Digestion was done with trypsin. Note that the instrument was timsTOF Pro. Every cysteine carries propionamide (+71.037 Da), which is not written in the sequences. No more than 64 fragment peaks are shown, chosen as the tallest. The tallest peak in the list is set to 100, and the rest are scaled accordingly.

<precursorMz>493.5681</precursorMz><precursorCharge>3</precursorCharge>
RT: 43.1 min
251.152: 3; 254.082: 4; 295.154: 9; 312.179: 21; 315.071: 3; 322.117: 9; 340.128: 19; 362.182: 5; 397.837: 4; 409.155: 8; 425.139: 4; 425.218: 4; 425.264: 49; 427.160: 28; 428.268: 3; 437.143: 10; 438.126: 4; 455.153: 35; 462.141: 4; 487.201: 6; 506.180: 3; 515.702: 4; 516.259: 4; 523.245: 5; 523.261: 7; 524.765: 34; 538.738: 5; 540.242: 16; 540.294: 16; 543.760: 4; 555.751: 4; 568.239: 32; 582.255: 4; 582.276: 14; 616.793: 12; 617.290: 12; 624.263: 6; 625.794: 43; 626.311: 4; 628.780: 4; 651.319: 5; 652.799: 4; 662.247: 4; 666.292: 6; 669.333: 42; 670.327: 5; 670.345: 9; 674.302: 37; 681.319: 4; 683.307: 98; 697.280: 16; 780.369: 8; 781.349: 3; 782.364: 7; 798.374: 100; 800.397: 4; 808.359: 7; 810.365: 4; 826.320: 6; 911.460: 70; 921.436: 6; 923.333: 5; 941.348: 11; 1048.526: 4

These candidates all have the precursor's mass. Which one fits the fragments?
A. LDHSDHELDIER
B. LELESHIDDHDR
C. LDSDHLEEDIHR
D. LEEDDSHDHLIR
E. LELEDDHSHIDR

LDSDHLEEDIHR (C). Ion types: b and y; matched: 5 for A, 2 for B, 15 for C, 5 for D and 4 for E.

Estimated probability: 0.99
Assignments: internal HL at 251.152, y2-NH3 at 295.154, y2 at 312.179, internal SDH-H2O at 322.117, internal SDH at 340.128, y3 at 425.264, internal DSDH at 455.153, y4-NH3 at 523.261, y8(2+) at 524.765, a5 at 540.242, y4 at 540.294, b5 at 568.239, y9(2+) at 582.276, y10-H2O(2+) at 616.793, y10-H2O(2+) iso1 at 617.290, y10(2+) at 625.794, y5-H2O at 651.319, b11(2+) at 652.799, y5 at 669.333, y11-H2O(2+) at 674.302, b6 at 681.319, y11(2+) at 683.307, y6-H2O at 780.369, y6-NH3 at 781.349, y6 at 798.374, b7 at 810.365, y7 at 911.460, y8 at 1048.526